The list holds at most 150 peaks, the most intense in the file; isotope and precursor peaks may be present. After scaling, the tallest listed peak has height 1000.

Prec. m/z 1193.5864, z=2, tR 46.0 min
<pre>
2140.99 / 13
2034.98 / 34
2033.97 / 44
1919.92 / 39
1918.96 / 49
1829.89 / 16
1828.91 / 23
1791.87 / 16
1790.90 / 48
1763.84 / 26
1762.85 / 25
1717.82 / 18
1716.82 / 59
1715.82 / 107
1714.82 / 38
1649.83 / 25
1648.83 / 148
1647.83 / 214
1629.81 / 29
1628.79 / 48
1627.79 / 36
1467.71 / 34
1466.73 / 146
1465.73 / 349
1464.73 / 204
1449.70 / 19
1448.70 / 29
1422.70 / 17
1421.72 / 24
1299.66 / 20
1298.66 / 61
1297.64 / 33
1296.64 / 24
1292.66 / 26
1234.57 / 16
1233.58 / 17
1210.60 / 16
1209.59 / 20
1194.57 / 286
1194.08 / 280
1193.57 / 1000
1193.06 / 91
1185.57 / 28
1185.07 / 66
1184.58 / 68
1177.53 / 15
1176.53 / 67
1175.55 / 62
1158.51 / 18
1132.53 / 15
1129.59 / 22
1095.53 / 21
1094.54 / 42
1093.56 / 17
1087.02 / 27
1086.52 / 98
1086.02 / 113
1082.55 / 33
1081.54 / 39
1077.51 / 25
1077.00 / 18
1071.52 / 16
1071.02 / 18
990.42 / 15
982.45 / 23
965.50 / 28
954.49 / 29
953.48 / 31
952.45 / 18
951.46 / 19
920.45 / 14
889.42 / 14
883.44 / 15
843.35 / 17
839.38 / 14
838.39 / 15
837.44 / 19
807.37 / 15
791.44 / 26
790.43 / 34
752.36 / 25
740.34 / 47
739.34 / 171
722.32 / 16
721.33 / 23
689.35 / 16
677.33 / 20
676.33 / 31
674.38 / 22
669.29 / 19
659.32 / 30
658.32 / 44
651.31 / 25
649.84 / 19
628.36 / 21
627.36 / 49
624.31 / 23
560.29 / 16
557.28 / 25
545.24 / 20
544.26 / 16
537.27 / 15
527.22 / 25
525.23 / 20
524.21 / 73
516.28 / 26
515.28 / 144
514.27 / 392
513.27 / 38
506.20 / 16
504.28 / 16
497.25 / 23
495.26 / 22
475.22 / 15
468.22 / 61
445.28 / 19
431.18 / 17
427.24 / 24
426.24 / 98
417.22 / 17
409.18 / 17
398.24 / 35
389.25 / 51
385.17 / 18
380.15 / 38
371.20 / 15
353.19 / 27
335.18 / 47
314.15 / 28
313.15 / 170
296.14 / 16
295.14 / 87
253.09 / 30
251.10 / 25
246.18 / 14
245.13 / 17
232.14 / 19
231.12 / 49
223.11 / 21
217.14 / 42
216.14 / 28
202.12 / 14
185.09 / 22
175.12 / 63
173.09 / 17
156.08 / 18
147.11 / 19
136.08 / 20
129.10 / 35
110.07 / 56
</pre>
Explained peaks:
imm H: 110.07
imm Y: 136.08
y1: 175.12
b2: 216.14
b3-18: 335.18
b3: 353.19
y3: 389.25
int(HN[Deamidated]GV): 409.18
b4: 468.22
y4: 504.28
b6: 624.31
y6: 674.38
b7-18: 721.33
b7-17: 722.32
b7: 739.34
b7 isotope: 740.34
y7: 837.44
y17-17^2+: 951.46
y8: 965.50
y19-18^2+: 1077.00
y19-18^2+ isotope: 1077.51
y19^2+: 1086.02
y19^2+ isotope: 1086.52
y19^2+ 2nd isotope: 1087.02
y9: 1094.54
b11-18: 1175.55
b11-17: 1176.53
b11-17 isotope: 1177.53
parent-18^2+: 1184.58
parent-18^2+ isotope: 1185.07
parent-18^2+ 2nd isotope: 1185.57
parent^2+: 1193.57
parent^2+ isotope: 1194.08
parent^2+ 2nd isotope: 1194.57
y12: 1421.72
y14-18: 1629.81
y14: 1647.83
y14 isotope: 1648.83
y14 2nd isotope: 1649.83
y15: 1762.85
y15 isotope: 1763.84
y17: 1918.96
y18: 2033.97
y18 isotope: 2034.98
Assignment: SKHN[Deamidated]GVDPEEVVEQYGIDTIR (prob. 0.99)
Calculated monoisotopic mass: 2385.1448 Da | Protein match: Leucine--tRNA ligase, mitochondrial (LARS2, Q15031) | Observed mass: 2385.158 Da

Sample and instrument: The sample comes from Homo sapiens. Experimental condition: strain: HEK293T; material: cells; treatment: bait: NME4. Proteolytic enzyme: trypsin. Spectra were acquired by HCD fragmentation; the instrument was Q Exactive HF.